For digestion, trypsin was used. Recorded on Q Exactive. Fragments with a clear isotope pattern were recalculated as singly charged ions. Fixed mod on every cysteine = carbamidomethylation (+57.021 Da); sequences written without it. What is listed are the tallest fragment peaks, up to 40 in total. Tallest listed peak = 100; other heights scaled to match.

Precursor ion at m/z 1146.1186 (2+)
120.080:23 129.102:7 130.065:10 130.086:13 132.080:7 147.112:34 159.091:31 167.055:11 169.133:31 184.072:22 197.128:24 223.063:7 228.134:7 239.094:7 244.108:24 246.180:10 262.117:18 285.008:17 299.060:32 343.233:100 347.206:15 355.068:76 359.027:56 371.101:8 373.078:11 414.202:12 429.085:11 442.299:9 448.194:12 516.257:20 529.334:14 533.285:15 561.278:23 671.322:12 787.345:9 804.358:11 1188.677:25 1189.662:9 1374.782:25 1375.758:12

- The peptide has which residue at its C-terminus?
  That is lysine (K).

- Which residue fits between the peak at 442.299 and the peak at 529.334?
  The gap is 87.035, which matches serine (S), residue mass 87.032.

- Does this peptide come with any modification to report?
  The answer is no.

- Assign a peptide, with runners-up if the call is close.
  1. WGFGLGADISVSGSTLTLSVPVK | near certain, 99%

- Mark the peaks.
  immonium F (120.080), y1-H2O+ (129.102), y1-NH3+ (130.086), y1+ (147.112), immonium W (159.091), internal VP-CO (169.133), internal VP (197.128), internal GLG (228.134), b2+ (244.108), y2+ (246.180), internal GFG (262.117), y3+ (343.233), y4+ (442.299), b4+ (448.194), y5+ (529.334), a5+ (533.285), b5+ (561.278), b7-H2O+ (671.322), b8+ (804.358), y12+ (1188.677), y14+ (1374.782)

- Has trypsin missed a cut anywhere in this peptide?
  The peptide contains none.

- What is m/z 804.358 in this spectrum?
  The peak at m/z 804.358 comes from b8+, that is, the first 8 residues (WGFGLGAD), charge 1+.

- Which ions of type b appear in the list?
  b2, b4, b5 and b8.

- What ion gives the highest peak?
  The signal at m/z 343.233 corresponds to y3+, namely the last 3 residues (PVK), charge 1+.